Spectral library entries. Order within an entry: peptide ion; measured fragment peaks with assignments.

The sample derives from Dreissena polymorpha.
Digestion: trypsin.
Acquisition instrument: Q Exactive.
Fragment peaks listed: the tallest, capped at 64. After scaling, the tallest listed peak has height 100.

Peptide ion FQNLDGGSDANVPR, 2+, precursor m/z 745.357
    110.072,20
    120.081,100 imm(F)
    129.102,39
    130.086,6
    136.076,13
    147.113,6
    165.102,41
    175.119,19 y1
    200.140,7 internal NL-CO
    215.140,4
    228.135,7 internal NL
    233.165,31
    243.108,5 internal QN
    243.135,6
    255.146,5 y2-NH3
    259.108,22 b2-NH3
    261.160,30
    272.171,42 y2
    276.134,46 b2
    371.240,4 y3
    390.174,24 b3
    556.319,32 y5
    559.311,4
    671.360,5
    674.378,37
    701.436,7
    702.446,17
    736.361,4
    758.378,13 y7
    773.448,5
    805.387,5
    815.402,16 y8
    872.423,74 y9
    887.484,5
    987.451,75 y10
    1100.533,27 y11
    1117.575,18
    1197.548,8 y12-NH3
    1214.584,42 y12
    1230.664,14
Est. probability: 99%

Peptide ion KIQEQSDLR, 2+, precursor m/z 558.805
    84.045,3 imm(E-H2O)
    84.081,55 imm(K-NH3)
    86.097,18 imm(L/I)
    101.071,4 imm(Q)
    101.107,4 a1
    102.055,3 imm(E)
    110.072,10
    129.092,3
    129.102,100
    129.113,5 imm(R)
    130.087,5
    147.113,13
    175.119,5 y1
    197.165,5
    242.187,4 b2
    288.203,28 y2
    502.282,4
    747.370,4 y6
    829.394,4 b7
    875.425,21 y7
    988.485,4
Est. probability: 99%

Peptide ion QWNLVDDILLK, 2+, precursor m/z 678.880
    101.071,17 a1
    110.071,10
    120.081,38
    127.086,15
    129.102,62 y1-H2O
    130.065,62
    130.086,33 y1-NH3
    132.081,11
    136.076,23
    147.113,66 y1
    156.077,16
    159.092,30 imm(W)
    175.119,13
    183.112,9
    185.165,8
    187.087,9
    199.180,13 internal IL-CO
    200.139,19 internal NL-CO
    201.123,16 internal DI-CO
    227.175,18 internal IL
    228.135,12 internal NL
    229.118,9 internal DI
    242.186,12 y2-H2O
    260.196,64 y2
    269.139,30
    270.123,84
    272.171,25
    280.108,14
    282.181,9
    283.103,28
    287.150,56 a2
    297.135,30 b2-H2O
    298.117,53 b2-NH3
    315.145,16 b2
    327.202,8 internal NLV
    330.129,16 internal VDD
    342.202,9 internal DIL
    344.145,34 internal DDI
    373.280,36 y3
    411.177,20 b3-H2O
    412.161,100 b3-NH3
    429.187,9 b3
    443.214,21 internal LVDD
    457.228,32 internal DDIL
    486.365,28 y4
    497.252,10
    524.258,17 b4-H2O
    525.247,17 b4-NH3
    528.302,10
    556.301,22
    557.258,9
    570.313,10
    579.290,19
    601.389,25 y5
    669.377,8
    669.878,24 p-H2O 2+
    716.417,59 y6
    738.362,11 b6-H2O
    815.485,73 y7
    853.382,55 b7-H2O
    928.572,26 y8
    966.467,31 b8-H2O
    1042.615,38 y9
    1079.551,22 b9-H2O
Est. probability: 99%

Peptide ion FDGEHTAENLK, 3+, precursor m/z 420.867
    91.055,1
    102.055,4 imm(E)
    103.055,5
    110.072,18 imm(H)
    110.080,1
    120.081,100 imm(F)
    129.102,18 y1-H2O
    130.086,10 y1-NH3
    136.076,25
    147.113,14 y1
    158.093,1
    173.055,1 internal DG
    173.092,2 internal TA
    173.129,2
    175.119,8
    187.072,1 internal GE
    191.116,2
    207.113,10
    217.097,5
    235.108,8 a2
    239.113,2 internal HT
    260.197,3 y2
    263.103,1 b2
    284.682,3
    314.654,1
    324.130,2 internal GEH
    341.224,2
    360.200,3
    374.238,2 y3
    397.711,8 y7-H2O 2+
    406.188,1
    406.716,8 y7 2+
    412.243,3
    439.158,2 internal DGEH
    440.297,2
    482.229,1
    490.746,3 y9-H2O 2+
    491.244,3
    493.218,11
    499.749,3 y9 2+
    503.280,2 y4
    513.278,2
    548.255,2 y10-H2O 2+
    557.262,4 y10 2+
    564.285,1
    574.319,4 y5
    606.303,14
    666.398,1
    675.366,8 y6
    677.340,7
    684.404,2
    739.306,1
    740.287,3
    812.432,2 y7
    836.319,1
    854.324,4
Est. probability: 99%

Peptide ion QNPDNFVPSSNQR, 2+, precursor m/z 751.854
    110.072,9
    120.081,1 imm(F)
    127.086,4
    129.103,12
    130.086,1
    136.076,4
    147.113,3
    175.119,9 y1
    181.061,8
    185.092,2 internal PS
    191.085,4
    197.104,5
    198.088,13
    212.969,4
    212.994,2
    213.087,7 internal PD
    219.081,2
    225.099,14 b2-H2O
    226.082,10 b2-NH3
    226.154,1
    243.109,9 b2
    244.165,5
    253.092,1
    253.165,4
    270.190,1
    285.127,1
    309.118,1
    323.137,2 b3-NH3
    327.130,15 internal NPD
    406.188,3
    422.209,1
    438.161,2 b4-NH3
    446.202,5
    474.199,8 internal PDNF
    504.255,2 y4
    507.182,2
    524.209,3
    528.244,4
    535.179,3
    545.270,2
    552.209,6 b5-NH3
    556.245,2
    565.779,5
    569.242,4
    573.268,4 y5-H2O
    588.237,1
    591.286,1 y5
    670.325,3 y6-H2O
    671.314,6 y6-NH3
    688.339,100 y6
    698.286,3 b6-H2O
    699.274,12 b6-NH3
    734.346,1
    742.849,7 p-H2O 2+
    743.351,7 p-NH3 2+
    787.406,21 y7
    797.373,3
    798.351,1 b7-NH3
    934.477,10 y8
    1031.510,1
    1048.518,13 y9
    1163.551,4 y10
    1243.560,3 y11-NH3
    1260.596,30 y11
Est. probability: 99%